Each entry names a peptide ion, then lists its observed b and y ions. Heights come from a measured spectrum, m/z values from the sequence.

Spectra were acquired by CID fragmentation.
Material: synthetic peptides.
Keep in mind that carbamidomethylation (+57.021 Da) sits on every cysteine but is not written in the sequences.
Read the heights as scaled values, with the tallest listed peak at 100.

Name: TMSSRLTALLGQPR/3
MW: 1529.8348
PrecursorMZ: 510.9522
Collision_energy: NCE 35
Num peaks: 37
175.119 3 y1
229.130 1 y4^2+
233.095 7 b2
272.172 8 y2
282.134 1 b5^2+
285.672 4 y5^2+
320.127 1 b3
338.676 1 b6^2+
342.214 4 y6^2+
377.732 6 y7^2+
389.200 2 b7^2+
400.230 9 y3
407.159 2 b4
424.718 8 b8^2+
428.256 1 y8^2+
457.252 100 y4
481.260 44 b9^2+
537.802 86 b10^2+
562.849 3 y10^2+
563.261 3 b5
566.313 11 b11^2+
570.336 22 y5
606.365 3 y11^2+
630.342 16 b12^2+
649.881 65 y12^2+
676.345 1 b6
678.869 1 b13^2+
683.420 5 y6
715.401 2 y13^2+
754.457 2 y7
777.392 3 b7
848.429 4 b8
855.505 1 y8
961.514 11 b9
968.589 1 y9
1074.598 1 b10
1124.690 1 y10

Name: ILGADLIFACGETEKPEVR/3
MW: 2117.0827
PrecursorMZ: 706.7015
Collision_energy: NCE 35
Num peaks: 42
227.175 2 b2
274.187 1 y2
284.197 1 b3
314.692 1 y5^2+
355.234 1 b4
379.214 1 y6^2+
403.230 1 y3
429.738 1 y7^2+
470.261 2 b5
494.259 1 y8^2+
500.283 2 y4
522.770 1 y9^2+
583.345 3 b6
602.785 2 y10^2+
628.378 2 y5
638.304 5 y11^2+
696.429 3 b7
711.838 2 y12^2+
757.420 1 y6
768.380 13 y13^2+
824.922 8 y14^2+
843.497 1 b8
858.437 1 b16^2+
858.468 1 y7
882.435 15 y15^2+
914.535 2 b9
917.954 4 y16^2+
922.959 1 b17^2+
946.465 100 y17^2+
972.493 1 b18^2+
987.511 1 y8
1003.007 8 y18^2+
1044.532 1 y9
1074.565 1 b10
1131.587 1 b11
1204.563 1 y10
1260.629 1 b12
1275.600 1 y11
1361.677 1 b13
1422.668 1 y12
1490.720 1 b14
1618.815 1 b15

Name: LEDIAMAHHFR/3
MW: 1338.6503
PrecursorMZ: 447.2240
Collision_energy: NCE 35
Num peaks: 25
175.119 4 y1
230.127 2 y3^2+
243.134 75 b2
298.656 3 y4^2+
322.187 4 y2
334.175 5 y5^2+
358.161 24 b3
399.695 18 y6^2+
435.214 100 y7^2+
441.213 11 b8^2+
459.246 7 y3
471.245 5 b4
491.756 33 y8^2+
509.742 1 b9^2+
542.282 3 b5
583.277 1 b10^2+
596.305 10 y4
613.790 88 y10^2+
667.342 5 y5
673.323 1 b6
744.360 1 b7
798.383 2 y6
869.420 2 y7
881.419 1 b8
982.504 1 y8

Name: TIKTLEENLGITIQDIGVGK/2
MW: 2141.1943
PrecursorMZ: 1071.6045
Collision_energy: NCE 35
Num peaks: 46
303.203 2 y3
343.234 2 b3
360.224 15 y4
444.282 3 b4
473.308 28 y5
522.308 2 y10^2+
550.303 1 b10^2+
557.366 5 b5
588.335 17 y6
607.361 1 y12^2+
657.369 2 b12^2+
664.383 2 y13^2+
686.408 8 b6
716.394 21 y7
793.425 3 y15^2+
815.451 12 b7
829.478 27 y8
835.454 2 b15^2+
891.996 3 b16^2+
900.491 2 y17^2+
920.507 2 b17^2+
929.494 7 b8
930.525 100 y9
964.539 56 y18^2+
998.552 21 b19^2+
1021.081 3 y19^2+
1042.578 34 b9
1043.609 49 y10
1099.599 11 b10
1100.631 89 y11
1212.683 49 b11
1213.715 52 y12
1313.731 13 b12
1327.758 28 y13
1426.815 20 b13
1456.801 30 y14
1554.874 9 b14
1585.843 20 y15
1669.901 21 b15
1698.927 8 y16
1782.985 16 b16
1799.975 10 y17
1840.006 2 b17
1928.070 1 y18
1939.075 6 b18
1996.096 1 b19

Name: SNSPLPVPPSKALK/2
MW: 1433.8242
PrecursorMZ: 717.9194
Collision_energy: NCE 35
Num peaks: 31
202.082 1 b2
260.197 3 y2
289.114 3 b3
331.234 5 y3
370.737 6 y7^2+
386.167 3 b4
420.271 1 y8^2+
459.329 5 y4
468.797 15 y9^2+
499.251 9 b5
525.340 7 y10^2+
546.361 2 y5
573.866 41 y11^2+
588.325 7 b12^2+
617.382 34 y12^2+
643.414 16 y6
644.867 8 b13^2+
674.403 8 y13^2+
695.372 36 b7
740.466 97 y7
792.425 1 b8
839.535 4 y8
889.478 1 b9
936.588 100 y9
976.510 9 b10
1049.672 5 y10
1104.605 1 b11
1146.724 14 y11
1175.642 6 b12
1233.757 1 y12
1288.726 16 b13

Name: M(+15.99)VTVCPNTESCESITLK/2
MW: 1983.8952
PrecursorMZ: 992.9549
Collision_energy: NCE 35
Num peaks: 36
348.159 5 b3
361.245 10 y3
447.227 6 b4
469.237 1 y8^2+
474.329 3 y4
561.361 7 y5
584.282 1 y10^2+
607.258 13 b5
641.303 1 y11^2+
689.830 5 y12^2+
690.403 4 y6
704.311 1 b6
769.845 31 y13^2+
818.354 3 b7
819.379 4 y14^2+
850.434 4 y7
869.903 29 y15^2+
919.401 5 b8
919.437 5 y16^2+
937.466 21 y8
1048.444 5 b9
1066.509 8 y9
1135.476 1 b10
1167.556 8 y10
1281.599 4 y11
1295.506 1 b11
1378.652 100 y12
1424.549 2 b12
1511.581 1 b13
1538.682 72 y13
1624.665 5 b14
1637.751 11 y14
1725.713 2 b15
1738.799 5 y15
1837.867 1 y16
1838.797 1 b16

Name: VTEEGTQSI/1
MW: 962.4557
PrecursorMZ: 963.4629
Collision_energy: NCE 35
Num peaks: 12
330.166 3 b3
347.193 5 y3
448.240 5 y4
459.209 4 b4
505.262 10 y5
516.230 4 b5
617.278 20 b6
634.304 38 y6
745.336 100 b7
763.347 24 y7
832.368 45 b8
864.395 4 y8

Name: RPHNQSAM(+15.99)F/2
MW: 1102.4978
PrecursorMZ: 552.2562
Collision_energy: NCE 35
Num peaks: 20
166.086 1 y1
254.161 100 b2
313.122 14 y2
317.164 1 b5^2+
360.680 2 b6^2+
384.159 3 y3
391.220 6 b3
396.199 12 b7^2+
425.679 1 y7^2+
469.717 95 b8^2+
471.191 5 y4
505.263 5 b4
599.249 2 y5
633.322 11 b5
713.292 6 y6
720.354 6 b6
791.391 25 b7
850.351 99 y7
938.426 1 b8
947.404 1 y8

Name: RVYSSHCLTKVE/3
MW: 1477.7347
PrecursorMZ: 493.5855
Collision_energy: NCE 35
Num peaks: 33
148.060 25 y1
188.116 1 y3^2+
210.124 1 b3^2+
247.129 23 y2
256.177 1 b2
295.181 1 y5^2+
297.156 1 b5^2+
365.685 43 b6^2+
375.197 46 y6^2+
375.224 46 y3
419.240 18 b3
443.726 24 y7^2+
445.701 85 b7^2+
476.271 67 y4
487.242 63 y8^2+
502.243 21 b8^2+
506.272 11 b4
530.758 12 y9^2+
552.766 42 b9^2+
589.356 42 y5
593.304 71 b5
612.290 5 y10^2+
616.814 100 b10^2+
661.824 4 y11^2+
666.348 61 b11^2+
730.363 40 b6
749.386 60 y6
886.445 2 y7
890.394 3 b7
973.477 1 y8
1003.478 6 b8
1060.509 1 y9
1104.526 4 b9

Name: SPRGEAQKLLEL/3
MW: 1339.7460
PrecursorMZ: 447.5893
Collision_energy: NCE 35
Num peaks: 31
132.102 3 y1
171.100 1 b3^2+
185.092 1 b2
261.145 1 y2
264.132 1 b5^2+
299.651 1 b6^2+
308.207 1 y5^2+
341.193 1 b3
363.680 1 b7^2+
372.237 1 y6^2+
374.229 1 y3
398.215 3 b4
407.755 1 y7^2+
427.728 2 b8^2+
472.277 1 y8^2+
484.270 3 b9^2+
487.313 1 y4
527.257 2 b5
540.812 16 b10^2+
578.838 1 y10^2+
598.294 1 b6
605.333 100 b11^2+
615.408 2 y5
627.364 1 y11^2+
726.353 2 b7
743.466 1 y6
814.503 1 y7
854.448 1 b8
943.546 1 y8
967.532 1 b9
1000.567 1 y9